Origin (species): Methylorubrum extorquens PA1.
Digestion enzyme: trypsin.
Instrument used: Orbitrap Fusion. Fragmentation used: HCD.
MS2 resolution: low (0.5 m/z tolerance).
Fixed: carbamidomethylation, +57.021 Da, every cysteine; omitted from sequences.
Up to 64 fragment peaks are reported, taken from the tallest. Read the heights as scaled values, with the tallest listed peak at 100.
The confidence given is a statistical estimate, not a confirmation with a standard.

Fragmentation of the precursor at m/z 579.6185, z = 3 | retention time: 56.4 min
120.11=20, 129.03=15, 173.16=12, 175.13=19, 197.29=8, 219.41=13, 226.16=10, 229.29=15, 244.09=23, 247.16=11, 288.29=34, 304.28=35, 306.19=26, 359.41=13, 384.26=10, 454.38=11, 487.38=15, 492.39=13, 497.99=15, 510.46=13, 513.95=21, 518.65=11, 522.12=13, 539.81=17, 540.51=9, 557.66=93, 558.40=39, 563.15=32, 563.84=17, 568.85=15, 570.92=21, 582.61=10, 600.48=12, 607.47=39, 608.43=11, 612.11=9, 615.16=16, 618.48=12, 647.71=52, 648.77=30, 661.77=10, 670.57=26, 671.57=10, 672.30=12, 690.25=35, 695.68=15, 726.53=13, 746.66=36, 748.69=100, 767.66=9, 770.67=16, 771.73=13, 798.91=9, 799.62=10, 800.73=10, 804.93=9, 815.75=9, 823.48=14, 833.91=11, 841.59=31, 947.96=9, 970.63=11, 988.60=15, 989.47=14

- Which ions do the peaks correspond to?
  120.11 (imm(F)); 175.13 (y1); 229.29 (y2-NH3); 304.28 (y5++); 492.39 (y4-H2O); 510.46 (y4); 563.15 (y9++); 607.47 (y5); 608.43 (y5 isotope); 647.71 (y11++); 746.66 (b14++); 748.69 (y13++); 804.93 (y14++); 841.59 (y7); 988.60 (y8)

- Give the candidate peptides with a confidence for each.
  1) AGISDPAHFAYPTYAR, probability 0.99

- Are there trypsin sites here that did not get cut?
  The peptide contains none.

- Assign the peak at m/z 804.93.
  The ion at m/z 804.93 is y14++, corresponding to the last 14 residues (ISDPAHFAYPTYAR), charge 2+.

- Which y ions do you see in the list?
  y1, y4, y5, y7, y8, y9, y11, y13 and y14.